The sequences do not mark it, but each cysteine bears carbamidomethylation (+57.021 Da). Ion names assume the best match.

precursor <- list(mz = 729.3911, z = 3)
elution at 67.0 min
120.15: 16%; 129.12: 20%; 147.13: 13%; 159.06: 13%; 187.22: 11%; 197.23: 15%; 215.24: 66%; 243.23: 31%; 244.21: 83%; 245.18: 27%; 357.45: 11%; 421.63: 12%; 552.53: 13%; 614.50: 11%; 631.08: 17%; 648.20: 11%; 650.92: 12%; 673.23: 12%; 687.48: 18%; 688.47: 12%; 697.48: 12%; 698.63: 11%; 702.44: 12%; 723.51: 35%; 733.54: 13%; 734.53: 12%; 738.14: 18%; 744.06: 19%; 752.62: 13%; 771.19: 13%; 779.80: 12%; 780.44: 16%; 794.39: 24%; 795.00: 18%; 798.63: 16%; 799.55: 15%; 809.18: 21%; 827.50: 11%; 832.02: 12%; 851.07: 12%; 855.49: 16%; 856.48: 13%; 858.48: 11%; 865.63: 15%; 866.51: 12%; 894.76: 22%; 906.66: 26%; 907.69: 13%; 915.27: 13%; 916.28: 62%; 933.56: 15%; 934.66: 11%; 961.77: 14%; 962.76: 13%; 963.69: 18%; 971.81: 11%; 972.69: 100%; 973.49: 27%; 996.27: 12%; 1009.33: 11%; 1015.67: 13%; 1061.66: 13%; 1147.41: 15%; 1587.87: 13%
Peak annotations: 147.13 y1, 733.54 y6, 1587.87 y13, 794.39 y13²⁺, 894.76 y15²⁺, 972.69 y16²⁺, 243.23 b4²⁺, 855.49 b7, 906.66 b15²⁺, 129.12 y1-H2O, 832.02 b14-H2O²⁺, 827.50 a7, 723.51 parent-H2O³⁺
Ranked matches:
  KIRSNQQLEQDLNIMDIK	70%
Measured neutral mass: 2185.151 Da

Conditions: Organism(s): Homo sapiens. Digested with trypsin. Tandem mass spectra were obtained on Orbitrap Fusion by means of HCD fragmentation. Fragments were measured at unit resolution, so match them within 0.5 m/z.